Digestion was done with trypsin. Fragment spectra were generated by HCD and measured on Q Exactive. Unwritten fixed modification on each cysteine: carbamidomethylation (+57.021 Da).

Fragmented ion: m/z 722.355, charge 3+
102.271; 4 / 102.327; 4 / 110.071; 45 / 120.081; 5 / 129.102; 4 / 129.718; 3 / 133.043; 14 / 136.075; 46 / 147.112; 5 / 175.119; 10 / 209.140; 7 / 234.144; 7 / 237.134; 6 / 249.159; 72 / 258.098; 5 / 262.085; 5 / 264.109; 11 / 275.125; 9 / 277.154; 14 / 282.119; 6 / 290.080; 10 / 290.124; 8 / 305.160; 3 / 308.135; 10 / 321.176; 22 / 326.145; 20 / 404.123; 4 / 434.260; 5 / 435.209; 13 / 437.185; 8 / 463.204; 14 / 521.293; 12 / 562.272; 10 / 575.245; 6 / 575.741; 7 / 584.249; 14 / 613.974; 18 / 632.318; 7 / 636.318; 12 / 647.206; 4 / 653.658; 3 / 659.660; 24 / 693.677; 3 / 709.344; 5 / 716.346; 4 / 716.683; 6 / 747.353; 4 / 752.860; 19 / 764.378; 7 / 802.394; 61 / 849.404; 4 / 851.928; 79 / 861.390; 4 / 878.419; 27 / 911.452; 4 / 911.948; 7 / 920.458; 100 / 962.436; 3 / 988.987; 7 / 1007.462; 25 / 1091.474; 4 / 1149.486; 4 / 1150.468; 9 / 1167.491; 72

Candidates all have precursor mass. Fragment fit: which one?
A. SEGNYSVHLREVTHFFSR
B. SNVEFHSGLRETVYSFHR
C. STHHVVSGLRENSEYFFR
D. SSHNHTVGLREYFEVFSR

STHHVVSGLRENSEYFFR, listed as C. Count the b and y ions that match: 1 for A, 2 for B, 13 for C and 2 for D.

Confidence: very strong
Fragment matches:
- y1, 175.119
- y4, 632.318
- y7, 962.436
- y8, 1091.474
- y11^2, 709.344
- y12^2, 752.860
- y13^2, 802.394
- y14^2, 851.928
- y15^2, 920.458
- y15^3, 613.974
- y16^2, 988.987
- y16^3, 659.660
- b3, 326.145
- b4, 463.204
- b5, 562.272
- y2-NH3, 305.160
- y15-H2O^2, 911.452
- y15-NH3^2, 911.948
- b3-H2O, 308.135
- a4, 435.209
- precursor-H2O^3, 716.346
- precursor-NH3^3, 716.683
- internal HV-CO, 209.140
- internal HV, 237.134
- internal HH, 275.125
- imm(H), 110.071
- imm(F), 120.081
- imm(Y), 136.075
Looks chimeric with: YICENQDSISSK (2+), giving y1 147.112, y2 234.144, b2 277.154, y3 321.176, y4 434.260, b3 437.185, y5 521.293, y6 636.318, y7 764.378, y8 878.419, y9 1007.462, y10 1167.491